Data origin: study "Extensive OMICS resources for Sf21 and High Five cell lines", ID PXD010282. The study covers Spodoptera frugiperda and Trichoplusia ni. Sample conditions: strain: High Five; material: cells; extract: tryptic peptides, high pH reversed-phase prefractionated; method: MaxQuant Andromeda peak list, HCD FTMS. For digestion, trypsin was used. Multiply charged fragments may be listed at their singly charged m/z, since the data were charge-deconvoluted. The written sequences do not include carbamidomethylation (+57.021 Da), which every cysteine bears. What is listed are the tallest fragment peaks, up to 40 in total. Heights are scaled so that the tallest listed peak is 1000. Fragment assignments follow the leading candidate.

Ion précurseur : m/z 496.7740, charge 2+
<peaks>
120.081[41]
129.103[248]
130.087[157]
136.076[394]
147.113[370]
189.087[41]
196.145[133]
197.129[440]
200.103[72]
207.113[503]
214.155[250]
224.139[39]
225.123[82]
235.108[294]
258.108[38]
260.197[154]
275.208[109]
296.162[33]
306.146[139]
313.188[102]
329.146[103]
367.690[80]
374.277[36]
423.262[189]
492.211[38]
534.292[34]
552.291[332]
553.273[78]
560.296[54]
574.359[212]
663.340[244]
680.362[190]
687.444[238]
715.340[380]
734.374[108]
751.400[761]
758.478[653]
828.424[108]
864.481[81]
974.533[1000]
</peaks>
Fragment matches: 147.113: y1 +K, 260.197: y2 +L, 423.262: y3 +Y, 680.362: y5 +QE, 751.400: y6 +A, 864.481: y7 +L, 313.188: b3 +QLA, 129.103: y1-18, 130.087: y1-17, 534.292: y4-18, 663.340: y5-17, 734.374: y6-17, 367.690: y6-17(2+), 224.139: b2-18, 225.123: b2-17, 296.162: b3-17, 715.340: b6-18, 828.424: b7-18, 214.155: a2, 200.103: AQ internal, 258.108: QE internal, 329.146: AQE internal, 492.211: AQEY internal, 136.076: imm Y
What it could be:
  QLAQEYLK [secure, 99%]
Modified residues: none | Monoisotopic mass: 991.5338 Da | Error: -0.4 ppm | Matched intensity: 50% | Bond coverage: 6 of 7 | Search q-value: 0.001 | Precursor neutral mass: 991.533 Da